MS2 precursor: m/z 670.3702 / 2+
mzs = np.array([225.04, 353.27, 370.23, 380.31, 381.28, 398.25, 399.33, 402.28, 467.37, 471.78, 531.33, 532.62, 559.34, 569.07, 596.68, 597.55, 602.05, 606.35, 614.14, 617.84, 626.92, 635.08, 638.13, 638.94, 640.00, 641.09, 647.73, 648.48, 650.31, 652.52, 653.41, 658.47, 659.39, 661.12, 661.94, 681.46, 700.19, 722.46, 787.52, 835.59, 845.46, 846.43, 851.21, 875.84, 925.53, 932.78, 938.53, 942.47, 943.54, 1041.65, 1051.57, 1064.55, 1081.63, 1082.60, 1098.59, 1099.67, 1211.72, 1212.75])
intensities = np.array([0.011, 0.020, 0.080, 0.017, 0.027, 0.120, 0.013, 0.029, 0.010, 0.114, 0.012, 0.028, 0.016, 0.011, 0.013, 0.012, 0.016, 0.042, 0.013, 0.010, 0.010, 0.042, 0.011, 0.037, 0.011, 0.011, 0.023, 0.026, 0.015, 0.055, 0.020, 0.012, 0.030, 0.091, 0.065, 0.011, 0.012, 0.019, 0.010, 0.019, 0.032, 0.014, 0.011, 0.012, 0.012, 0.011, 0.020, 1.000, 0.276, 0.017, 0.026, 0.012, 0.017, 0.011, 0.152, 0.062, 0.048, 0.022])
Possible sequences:
1. KIGVPGEQELGGR: low
2. KLGVPGEQELGGR: low
The I/L forms fit the peaks equally well.
Marked peaks (top candidate): 370.23 [a4+]; 381.28 [b4-NH3+]; 398.25 [b4+]; 399.33 [b4+ M+1]; 402.28 [y4+]; 471.78 [y9++]; 606.35 [y12++]; 659.39 [y6+]; 661.12 [prec-H2O++]; 845.46 [y8+]; 846.43 [y8+ M+1]; 942.47 [y9+]; 943.54 [y9+ M+1]; 1051.57 [b10+]; 1098.59 [y11+]; 1099.67 [y11+ M+1]; 1211.72 [y12+]; 1212.75 [y12+ M+1]

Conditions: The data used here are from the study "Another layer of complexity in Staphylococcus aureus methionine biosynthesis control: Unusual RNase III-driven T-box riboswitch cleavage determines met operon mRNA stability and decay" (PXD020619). Origin (species): Staphylococcus aureus subsp. aureus str. Newman. Experimental condition: strain: Newman; material: cells; medium: chemically defined medium without methionine; treatment: methionine addition after methionine deprivation; dose: 10 mM methionine; time: 240 min after methionine addition; method: Orbitrap Elite, label-free. Protease used: trypsin. The technique used to fragment the peptides was CID. Fragments were measured at unit resolution, so match them within 0.5 m/z.